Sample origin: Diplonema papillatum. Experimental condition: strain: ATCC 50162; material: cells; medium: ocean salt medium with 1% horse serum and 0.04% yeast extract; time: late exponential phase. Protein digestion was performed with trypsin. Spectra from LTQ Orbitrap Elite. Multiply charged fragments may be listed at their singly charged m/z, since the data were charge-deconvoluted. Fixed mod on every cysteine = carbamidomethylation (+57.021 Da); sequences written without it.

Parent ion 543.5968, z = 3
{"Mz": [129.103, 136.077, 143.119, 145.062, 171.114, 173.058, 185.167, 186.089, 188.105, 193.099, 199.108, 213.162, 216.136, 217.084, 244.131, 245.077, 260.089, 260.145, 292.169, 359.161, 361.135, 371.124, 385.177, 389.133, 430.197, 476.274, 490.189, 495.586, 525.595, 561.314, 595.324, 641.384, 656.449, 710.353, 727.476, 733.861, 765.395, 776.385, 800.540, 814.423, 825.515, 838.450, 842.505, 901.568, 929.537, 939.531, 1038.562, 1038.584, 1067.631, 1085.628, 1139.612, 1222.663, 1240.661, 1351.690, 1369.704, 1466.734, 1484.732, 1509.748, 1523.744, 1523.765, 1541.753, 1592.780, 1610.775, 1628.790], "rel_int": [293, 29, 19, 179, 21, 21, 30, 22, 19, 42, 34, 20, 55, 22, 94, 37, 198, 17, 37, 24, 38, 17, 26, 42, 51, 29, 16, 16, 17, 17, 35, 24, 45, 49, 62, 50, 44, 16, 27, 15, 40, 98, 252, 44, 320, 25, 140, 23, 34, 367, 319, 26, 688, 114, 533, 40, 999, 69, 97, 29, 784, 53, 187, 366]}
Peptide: none found
Precursor neutral mass: 1627.769 Da